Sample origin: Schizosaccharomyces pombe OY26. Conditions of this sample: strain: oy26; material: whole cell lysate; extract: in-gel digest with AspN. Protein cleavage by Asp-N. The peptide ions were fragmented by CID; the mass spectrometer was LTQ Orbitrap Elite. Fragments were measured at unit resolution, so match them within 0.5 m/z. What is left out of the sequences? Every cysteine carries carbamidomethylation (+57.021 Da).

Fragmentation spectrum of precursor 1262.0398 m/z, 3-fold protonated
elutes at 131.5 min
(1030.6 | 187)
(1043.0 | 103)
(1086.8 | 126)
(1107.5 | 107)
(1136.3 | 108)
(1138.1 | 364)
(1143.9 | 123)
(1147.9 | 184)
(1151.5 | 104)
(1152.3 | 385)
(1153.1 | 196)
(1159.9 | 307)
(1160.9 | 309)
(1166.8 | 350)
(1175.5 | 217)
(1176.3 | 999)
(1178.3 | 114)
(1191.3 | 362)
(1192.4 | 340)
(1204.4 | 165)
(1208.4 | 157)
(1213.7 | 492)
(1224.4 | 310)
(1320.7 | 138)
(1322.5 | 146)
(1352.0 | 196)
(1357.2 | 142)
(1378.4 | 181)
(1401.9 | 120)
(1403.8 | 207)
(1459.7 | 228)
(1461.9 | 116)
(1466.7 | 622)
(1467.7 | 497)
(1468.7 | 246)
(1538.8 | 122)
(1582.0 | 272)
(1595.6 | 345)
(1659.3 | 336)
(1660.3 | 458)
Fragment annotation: 1030.6 [y9] | 1143.9 [y10 +L] | 1403.8 [y12 +PY] | 1159.9 [y20²⁺] | 1352.0 [b14] | 1466.7 [b15 +D] | 1191.3 [b23²⁺] | 1459.7 [b27²⁺] | 1538.8 [b29²⁺ +TG] | 1659.3 [b31²⁺ +LQ] | 1152.3 [b32³⁺ +H] | 1213.7 [b34³⁺ +AL] | 1086.8 [y19-H2O²⁺] | 1467.7 [b15 isotope]
Interpretation: DAVRVAQGVSGLVVDKGSLLRFLPYLYTGLQHALQ (confidence 0.60)
Observed mass: 3783.098 Da